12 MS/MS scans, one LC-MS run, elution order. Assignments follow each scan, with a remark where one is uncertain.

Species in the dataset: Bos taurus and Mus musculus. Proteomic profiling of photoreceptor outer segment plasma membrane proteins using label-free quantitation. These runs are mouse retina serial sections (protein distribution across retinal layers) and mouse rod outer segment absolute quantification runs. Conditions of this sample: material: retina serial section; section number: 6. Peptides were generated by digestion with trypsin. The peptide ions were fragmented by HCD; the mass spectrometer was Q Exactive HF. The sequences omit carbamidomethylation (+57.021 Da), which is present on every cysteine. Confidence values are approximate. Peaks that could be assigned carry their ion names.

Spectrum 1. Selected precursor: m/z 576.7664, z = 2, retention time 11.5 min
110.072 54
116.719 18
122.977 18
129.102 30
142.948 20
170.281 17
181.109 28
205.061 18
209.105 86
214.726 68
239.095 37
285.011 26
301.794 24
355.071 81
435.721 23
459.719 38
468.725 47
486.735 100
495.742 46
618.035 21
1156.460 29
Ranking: unidentified

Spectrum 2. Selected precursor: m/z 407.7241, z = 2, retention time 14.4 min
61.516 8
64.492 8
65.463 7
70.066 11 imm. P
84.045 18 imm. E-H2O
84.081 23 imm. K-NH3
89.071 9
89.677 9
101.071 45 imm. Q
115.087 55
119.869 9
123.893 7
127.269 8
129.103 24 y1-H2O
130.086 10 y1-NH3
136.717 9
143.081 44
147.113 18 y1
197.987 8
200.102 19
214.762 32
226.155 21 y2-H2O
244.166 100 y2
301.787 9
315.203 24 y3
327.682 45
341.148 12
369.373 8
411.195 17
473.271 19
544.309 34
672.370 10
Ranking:
1. KQENAPK, 45%

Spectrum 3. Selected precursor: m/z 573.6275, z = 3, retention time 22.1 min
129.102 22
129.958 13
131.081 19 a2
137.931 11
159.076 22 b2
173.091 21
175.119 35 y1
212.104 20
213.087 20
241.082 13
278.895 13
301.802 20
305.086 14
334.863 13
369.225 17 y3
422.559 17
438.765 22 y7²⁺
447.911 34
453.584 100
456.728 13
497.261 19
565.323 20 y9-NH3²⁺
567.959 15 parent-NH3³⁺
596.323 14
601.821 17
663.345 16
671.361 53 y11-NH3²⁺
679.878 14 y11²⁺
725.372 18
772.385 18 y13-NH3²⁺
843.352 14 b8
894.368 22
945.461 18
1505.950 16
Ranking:
1. ASSDPDRNHLTRPPR, 70%

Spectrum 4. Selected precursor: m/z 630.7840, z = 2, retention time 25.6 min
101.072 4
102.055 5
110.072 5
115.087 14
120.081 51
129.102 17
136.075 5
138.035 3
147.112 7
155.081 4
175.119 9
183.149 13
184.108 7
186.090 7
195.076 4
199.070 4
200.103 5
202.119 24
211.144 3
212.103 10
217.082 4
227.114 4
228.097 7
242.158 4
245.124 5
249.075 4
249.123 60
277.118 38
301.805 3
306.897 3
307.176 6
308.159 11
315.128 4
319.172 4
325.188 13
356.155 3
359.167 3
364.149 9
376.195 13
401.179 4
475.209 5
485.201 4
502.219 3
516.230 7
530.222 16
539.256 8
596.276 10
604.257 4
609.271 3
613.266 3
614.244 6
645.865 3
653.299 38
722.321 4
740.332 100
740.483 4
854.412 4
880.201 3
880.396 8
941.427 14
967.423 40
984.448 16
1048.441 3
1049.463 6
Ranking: unassigned

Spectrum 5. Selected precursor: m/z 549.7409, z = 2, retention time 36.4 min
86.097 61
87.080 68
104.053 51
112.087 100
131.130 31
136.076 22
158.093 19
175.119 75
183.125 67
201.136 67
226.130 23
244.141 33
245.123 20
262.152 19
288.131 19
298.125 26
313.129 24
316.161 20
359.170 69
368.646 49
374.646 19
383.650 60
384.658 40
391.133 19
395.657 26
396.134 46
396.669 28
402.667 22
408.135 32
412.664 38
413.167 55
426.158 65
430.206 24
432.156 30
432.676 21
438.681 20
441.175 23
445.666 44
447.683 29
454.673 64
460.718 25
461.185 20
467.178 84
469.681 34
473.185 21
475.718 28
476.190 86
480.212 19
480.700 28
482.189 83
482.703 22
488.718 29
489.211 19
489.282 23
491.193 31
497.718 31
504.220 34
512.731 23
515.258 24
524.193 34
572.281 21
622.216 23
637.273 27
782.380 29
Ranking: no peptide assigned

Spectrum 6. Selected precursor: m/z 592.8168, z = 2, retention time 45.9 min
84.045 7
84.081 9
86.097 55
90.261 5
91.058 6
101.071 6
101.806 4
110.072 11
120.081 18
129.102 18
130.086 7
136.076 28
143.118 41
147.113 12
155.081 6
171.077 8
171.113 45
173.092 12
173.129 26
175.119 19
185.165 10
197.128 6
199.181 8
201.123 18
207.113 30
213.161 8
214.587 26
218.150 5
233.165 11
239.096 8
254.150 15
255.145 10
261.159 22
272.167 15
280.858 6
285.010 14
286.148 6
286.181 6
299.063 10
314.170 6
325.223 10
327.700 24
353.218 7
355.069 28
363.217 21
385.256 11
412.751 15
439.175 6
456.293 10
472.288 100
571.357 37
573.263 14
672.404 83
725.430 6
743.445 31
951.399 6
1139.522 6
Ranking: unidentified

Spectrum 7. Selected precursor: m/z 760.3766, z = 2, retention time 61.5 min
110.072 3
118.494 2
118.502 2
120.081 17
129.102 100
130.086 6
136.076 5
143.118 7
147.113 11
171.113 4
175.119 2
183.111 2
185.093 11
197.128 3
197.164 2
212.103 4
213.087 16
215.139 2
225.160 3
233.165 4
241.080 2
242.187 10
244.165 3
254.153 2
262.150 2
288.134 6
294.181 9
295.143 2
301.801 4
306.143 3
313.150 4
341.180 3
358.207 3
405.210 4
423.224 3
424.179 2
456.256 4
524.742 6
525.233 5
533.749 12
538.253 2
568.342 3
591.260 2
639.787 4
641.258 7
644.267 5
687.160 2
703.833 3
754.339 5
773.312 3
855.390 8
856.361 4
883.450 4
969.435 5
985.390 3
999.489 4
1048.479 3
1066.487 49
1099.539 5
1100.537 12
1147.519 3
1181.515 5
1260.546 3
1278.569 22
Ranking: unassigned

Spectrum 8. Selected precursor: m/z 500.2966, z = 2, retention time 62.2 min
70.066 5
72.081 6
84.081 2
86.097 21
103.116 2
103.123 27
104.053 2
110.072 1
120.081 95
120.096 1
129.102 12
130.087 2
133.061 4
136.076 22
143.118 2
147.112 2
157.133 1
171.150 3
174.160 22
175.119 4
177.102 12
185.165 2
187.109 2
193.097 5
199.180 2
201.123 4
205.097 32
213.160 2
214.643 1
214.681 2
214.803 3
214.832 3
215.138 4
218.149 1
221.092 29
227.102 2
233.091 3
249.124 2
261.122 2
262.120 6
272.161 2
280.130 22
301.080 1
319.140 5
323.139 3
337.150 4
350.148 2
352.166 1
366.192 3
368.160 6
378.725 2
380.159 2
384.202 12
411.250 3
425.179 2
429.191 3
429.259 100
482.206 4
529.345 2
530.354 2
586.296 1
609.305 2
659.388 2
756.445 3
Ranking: no confident match

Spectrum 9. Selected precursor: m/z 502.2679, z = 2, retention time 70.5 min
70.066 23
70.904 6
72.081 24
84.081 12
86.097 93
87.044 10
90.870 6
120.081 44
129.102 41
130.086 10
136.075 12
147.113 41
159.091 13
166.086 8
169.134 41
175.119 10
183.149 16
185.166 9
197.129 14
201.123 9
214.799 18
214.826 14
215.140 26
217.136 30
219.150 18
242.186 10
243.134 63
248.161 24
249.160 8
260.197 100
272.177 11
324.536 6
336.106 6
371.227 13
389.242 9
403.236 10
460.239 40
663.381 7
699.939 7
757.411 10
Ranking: unassigned

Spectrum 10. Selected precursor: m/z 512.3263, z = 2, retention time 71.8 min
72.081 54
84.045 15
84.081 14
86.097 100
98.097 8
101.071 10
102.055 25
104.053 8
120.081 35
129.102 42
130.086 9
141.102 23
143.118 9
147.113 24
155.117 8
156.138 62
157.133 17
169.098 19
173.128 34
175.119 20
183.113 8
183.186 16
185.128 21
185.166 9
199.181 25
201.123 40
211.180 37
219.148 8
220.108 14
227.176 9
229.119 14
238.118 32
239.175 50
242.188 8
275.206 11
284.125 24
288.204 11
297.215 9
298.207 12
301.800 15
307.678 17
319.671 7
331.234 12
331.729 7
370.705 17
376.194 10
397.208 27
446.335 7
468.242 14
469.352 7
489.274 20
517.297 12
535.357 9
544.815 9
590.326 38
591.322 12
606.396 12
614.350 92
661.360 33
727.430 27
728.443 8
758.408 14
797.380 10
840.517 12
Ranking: no reliable match

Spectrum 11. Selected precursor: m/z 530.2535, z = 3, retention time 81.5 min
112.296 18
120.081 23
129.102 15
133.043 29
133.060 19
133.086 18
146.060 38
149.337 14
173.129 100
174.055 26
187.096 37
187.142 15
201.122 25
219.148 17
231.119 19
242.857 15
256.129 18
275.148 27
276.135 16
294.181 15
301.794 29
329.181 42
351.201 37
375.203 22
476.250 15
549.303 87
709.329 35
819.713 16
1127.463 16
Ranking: unknown

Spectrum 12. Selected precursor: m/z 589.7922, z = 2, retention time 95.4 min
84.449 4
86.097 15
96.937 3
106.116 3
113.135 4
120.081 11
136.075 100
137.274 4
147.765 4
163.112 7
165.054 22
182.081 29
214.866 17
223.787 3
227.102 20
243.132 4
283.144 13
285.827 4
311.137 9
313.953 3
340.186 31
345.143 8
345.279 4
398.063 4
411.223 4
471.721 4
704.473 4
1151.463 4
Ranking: no confident match